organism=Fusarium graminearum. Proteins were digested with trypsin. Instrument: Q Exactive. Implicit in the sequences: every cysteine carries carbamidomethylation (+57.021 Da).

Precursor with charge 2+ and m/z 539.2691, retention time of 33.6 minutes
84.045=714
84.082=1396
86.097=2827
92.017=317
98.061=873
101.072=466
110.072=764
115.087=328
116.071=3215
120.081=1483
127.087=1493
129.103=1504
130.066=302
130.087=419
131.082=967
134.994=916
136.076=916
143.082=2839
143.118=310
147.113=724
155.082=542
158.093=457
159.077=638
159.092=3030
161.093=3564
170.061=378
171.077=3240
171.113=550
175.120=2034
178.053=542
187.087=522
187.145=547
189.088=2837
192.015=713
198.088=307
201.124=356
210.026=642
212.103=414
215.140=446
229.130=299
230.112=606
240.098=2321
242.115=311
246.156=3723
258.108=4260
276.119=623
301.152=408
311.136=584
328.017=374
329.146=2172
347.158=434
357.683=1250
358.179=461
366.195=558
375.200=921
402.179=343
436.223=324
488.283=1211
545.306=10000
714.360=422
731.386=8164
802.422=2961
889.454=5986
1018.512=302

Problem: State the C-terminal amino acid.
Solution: Arginine, R.

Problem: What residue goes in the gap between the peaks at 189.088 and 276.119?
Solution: Gap 87.031: serine (S), residue mass 87.032.

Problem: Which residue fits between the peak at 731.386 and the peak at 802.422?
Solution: The gap is 71.036, which matches alanine (A), residue mass 71.037.

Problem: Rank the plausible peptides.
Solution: STSAWGLEAR
Match probability: 99%

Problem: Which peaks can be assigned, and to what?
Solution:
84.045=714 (imm(E-H2O))
84.082=1396 (unassigned)
86.097=2827 (imm(L/I))
92.017=317 (unassigned)
98.061=873 (unassigned)
101.072=466 (unassigned)
110.072=764 (unassigned)
115.087=328 (unassigned)
116.071=3215 (unassigned)
120.081=1483 (unassigned)
127.087=1493 (unassigned)
129.103=1504 (unassigned)
130.066=302 (unassigned)
130.087=419 (unassigned)
131.082=967 (SA-CO internal)
134.994=916 (unassigned)
136.076=916 (unassigned)
143.082=2839 (unassigned)
143.118=310 (GL-CO internal)
147.113=724 (unassigned)
155.082=542 (unassigned)
158.093=457 (y1-NH3)
159.077=638 (SA internal)
159.092=3030 (imm(W))
161.093=3564 (a2)
170.061=378 (unassigned)
171.077=3240 (b2-H2O)
171.113=550 (GL internal)
175.120=2034 (y1)
178.053=542 (unassigned)
187.087=522 (unassigned)
187.145=547 (unassigned)
189.088=2837 (b2)
192.015=713 (unassigned)
198.088=307 (unassigned)
201.124=356 (unassigned)
210.026=642 (unassigned)
212.103=414 (unassigned)
215.140=446 (unassigned)
229.130=299 (y2-NH3)
230.112=606 (unassigned)
240.098=2321 (unassigned)
242.115=311 (unassigned)
246.156=3723 (y2)
258.108=4260 (b3-H2O)
276.119=623 (b3)
301.152=408 (unassigned)
311.136=584 (unassigned)
328.017=374 (unassigned)
329.146=2172 (b4-H2O)
347.158=434 (b4)
357.683=1250 (y6-NH3²⁺)
358.179=461 (unassigned)
366.195=558 (y6²⁺)
375.200=921 (y3)
402.179=343 (SAWG internal)
436.223=324 (y8-H2O²⁺)
488.283=1211 (y4)
545.306=10000 (y5)
714.360=422 (y6-NH3)
731.386=8164 (y6)
802.422=2961 (y7)
889.454=5986 (y8)
1018.512=302 (unassigned)

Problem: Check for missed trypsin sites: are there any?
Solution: No.

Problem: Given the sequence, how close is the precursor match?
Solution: Using the theoretical m/z of 539.2698, one obtains an error of -1.3 ppm.